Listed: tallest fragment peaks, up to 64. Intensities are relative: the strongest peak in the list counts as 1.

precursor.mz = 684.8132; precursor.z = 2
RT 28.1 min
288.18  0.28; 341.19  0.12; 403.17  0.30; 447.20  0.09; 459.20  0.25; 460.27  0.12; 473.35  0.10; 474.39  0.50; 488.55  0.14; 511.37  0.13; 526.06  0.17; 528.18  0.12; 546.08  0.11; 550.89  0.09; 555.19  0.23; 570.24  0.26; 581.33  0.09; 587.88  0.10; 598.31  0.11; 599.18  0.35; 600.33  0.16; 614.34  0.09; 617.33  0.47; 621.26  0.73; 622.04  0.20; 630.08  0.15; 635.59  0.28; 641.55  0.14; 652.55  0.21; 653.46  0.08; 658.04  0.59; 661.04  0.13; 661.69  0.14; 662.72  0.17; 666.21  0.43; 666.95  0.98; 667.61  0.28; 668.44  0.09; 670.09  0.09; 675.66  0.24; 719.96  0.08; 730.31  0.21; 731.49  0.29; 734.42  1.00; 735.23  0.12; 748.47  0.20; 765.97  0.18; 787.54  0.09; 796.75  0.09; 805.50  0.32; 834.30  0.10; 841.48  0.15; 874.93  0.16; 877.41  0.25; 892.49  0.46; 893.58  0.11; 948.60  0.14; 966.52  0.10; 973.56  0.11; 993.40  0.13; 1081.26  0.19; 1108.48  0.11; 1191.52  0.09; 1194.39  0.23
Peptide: EMDTSALM(+15.99)ADIR
ID confidence: near certain
Modifications: oxidation on M8 | Calculated monoisotopic mass: 1367.6061 Da | Protein match: Thimet oligopeptidase A, putative (Tb07.8P12.250, Q57U35) | Organism: Trypanosoma brucei
What each peak is: y6 734.42, y5 621.26, y4 474.39, b6-H2O 617.33, y8 892.49, y7 805.50, y3 403.17, y2 288.18, b8-H2O 877.41, b4-H2O 459.20, b11 1194.39, b7-H2O 730.31, b7 748.47, b10 1081.26, y9 993.40, y6 13C 735.23, y10 1108.48, y8 13C 893.58, b5-H2O or y10-H2O++ 546.08, b9 966.52

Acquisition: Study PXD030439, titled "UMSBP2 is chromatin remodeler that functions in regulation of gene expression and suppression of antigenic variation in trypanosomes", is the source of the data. Source organism: Trypanosoma brucei. The sample: material: cell lysate; treatment: affinity pull-down with TbUMSBP2 bait; extract: high-salt eluate, SDS-PAGE gel band, tryptic digest. Protease: trypsin. Note that the data were acquired on LTQ Orbitrap with CID fragmentation. Fragment m/z values are accurate only to about 0.5.